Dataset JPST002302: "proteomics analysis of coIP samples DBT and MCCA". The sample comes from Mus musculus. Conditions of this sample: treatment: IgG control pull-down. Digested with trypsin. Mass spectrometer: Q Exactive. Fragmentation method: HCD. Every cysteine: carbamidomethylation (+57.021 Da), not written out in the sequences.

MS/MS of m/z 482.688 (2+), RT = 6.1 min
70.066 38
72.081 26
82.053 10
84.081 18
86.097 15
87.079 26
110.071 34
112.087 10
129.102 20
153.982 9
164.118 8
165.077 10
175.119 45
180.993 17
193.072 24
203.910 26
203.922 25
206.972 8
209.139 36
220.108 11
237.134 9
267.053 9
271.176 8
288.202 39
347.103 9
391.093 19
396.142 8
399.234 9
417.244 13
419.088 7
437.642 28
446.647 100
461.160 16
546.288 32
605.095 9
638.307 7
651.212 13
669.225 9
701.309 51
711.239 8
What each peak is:
- 175.119: y1
- 288.202: y2
- 417.244: y3
- 546.288: y4
- 237.134: b2
- 419.088: b3
- 271.176: y2-NH3
- 399.234: y3-H2O
- 209.139: a2
- 391.093: a3
- 72.081: V immonium
- 86.097: L/I immonium
- 110.071: H immonium
- 112.087: R-NH3 immonium
Possible sequences:
1. VHEEEIR plus an iron(III) ion in place of three protons (+52.911 Da), site not determined: 90%
From protein: Desmin (Des, P31001)
Organism: Mus musculus